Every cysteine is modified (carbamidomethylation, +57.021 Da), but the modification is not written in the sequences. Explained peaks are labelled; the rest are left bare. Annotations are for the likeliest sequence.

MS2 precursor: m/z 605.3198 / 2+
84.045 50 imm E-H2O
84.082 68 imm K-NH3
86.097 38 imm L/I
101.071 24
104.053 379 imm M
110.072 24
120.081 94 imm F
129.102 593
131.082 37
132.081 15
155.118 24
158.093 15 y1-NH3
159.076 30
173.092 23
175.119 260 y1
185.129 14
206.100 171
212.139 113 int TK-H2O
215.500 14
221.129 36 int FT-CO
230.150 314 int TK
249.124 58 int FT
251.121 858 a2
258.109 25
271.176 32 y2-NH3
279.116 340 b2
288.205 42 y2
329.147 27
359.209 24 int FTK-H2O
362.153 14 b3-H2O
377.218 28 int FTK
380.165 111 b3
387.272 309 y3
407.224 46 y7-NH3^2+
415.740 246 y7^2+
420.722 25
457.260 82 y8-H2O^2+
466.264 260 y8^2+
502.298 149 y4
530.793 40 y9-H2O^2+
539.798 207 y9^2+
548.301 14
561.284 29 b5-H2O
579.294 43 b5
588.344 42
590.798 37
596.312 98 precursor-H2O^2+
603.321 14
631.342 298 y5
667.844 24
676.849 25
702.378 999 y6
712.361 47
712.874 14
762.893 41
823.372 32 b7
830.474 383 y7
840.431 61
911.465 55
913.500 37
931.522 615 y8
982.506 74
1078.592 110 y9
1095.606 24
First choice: MFTKAEDVLR
Confidence: very high, 99%
Explained intensity: 81% | Bond coverage: 9 of 9 | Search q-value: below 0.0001 | Measured neutral mass: 1208.625 Da
Likely co-fragmented peptide: ASMTAEQLAAHDATLQR, 3+, precursor 605.30. Ions: b2 (159.076) | y5 (588.344) | y7 (840.431) | y8 (911.465) | y9 (982.506)

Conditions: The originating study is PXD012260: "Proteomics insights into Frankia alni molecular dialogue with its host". Species of origin: Frankia alni ACN14a. Digestion enzyme: trypsin. Spectrometer: Q Exactive.